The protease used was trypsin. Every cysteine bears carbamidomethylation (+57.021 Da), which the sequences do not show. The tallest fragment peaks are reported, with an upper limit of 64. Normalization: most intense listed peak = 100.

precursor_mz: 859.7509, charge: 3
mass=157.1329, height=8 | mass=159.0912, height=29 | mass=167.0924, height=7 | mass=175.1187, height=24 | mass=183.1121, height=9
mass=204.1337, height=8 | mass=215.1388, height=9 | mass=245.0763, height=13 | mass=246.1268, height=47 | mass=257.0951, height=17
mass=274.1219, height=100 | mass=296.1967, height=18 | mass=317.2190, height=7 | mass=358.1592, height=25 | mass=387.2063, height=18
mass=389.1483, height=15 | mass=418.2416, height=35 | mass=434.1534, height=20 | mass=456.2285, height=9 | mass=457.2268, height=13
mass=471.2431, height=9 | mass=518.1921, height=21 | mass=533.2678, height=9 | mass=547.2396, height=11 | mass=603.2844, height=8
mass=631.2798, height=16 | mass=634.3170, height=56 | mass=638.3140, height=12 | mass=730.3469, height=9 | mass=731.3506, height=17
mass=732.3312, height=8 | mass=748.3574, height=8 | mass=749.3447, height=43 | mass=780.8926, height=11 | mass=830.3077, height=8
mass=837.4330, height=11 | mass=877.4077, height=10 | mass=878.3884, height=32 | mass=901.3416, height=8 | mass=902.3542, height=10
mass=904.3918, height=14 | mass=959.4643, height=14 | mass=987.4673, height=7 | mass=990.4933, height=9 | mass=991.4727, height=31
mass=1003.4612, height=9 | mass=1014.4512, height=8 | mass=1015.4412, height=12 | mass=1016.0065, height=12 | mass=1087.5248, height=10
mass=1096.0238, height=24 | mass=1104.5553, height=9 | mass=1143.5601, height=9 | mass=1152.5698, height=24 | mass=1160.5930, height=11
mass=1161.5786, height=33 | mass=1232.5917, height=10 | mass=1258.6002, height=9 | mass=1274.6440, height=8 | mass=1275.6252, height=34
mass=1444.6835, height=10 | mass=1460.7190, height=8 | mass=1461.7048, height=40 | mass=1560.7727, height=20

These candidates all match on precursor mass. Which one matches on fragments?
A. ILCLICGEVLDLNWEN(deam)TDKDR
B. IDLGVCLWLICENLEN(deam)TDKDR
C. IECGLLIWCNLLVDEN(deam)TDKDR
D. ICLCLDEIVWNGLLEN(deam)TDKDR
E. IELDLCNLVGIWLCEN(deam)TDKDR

Selected: D, ICLCLDEIVWNGLLEN(deam)TDKDR. b and y ion matches: 10 for A, 8 for B, 8 for C, 25 for D and 8 for E.

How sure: very strong, 99%
Assignments:
159.0912  immonium W
175.1187  y1+
245.0763  DE internal
246.1268  a2+
274.1219  b2+
358.1592  LDE internal
387.2063  b3+
389.1483  CLD internal
418.2416  y3+
434.1534  CLC internal
471.2431  LDEI internal
518.1921  CLDE internal
533.2678  y4+
547.2396  b4+
634.3170  y5+
638.3140  y11++
731.3506  y12++
749.3447  y6+
780.8926  y13++
837.4330  y14++
878.3884  y7+
904.3918  b7+
959.4643  y16++
991.4727  y8+
1016.0065  y17++
1087.5248  y9-NH3+
1096.0238  y18++
1104.5553  y9+
1143.5601  y10-H2O+
1152.5698  y19++
1161.5786  y10+
1232.5917  y20++
1258.6002  y11-NH3+
1275.6252  y11+
1444.6835  y12-NH3+
1461.7048  y12+
1560.7727  y13+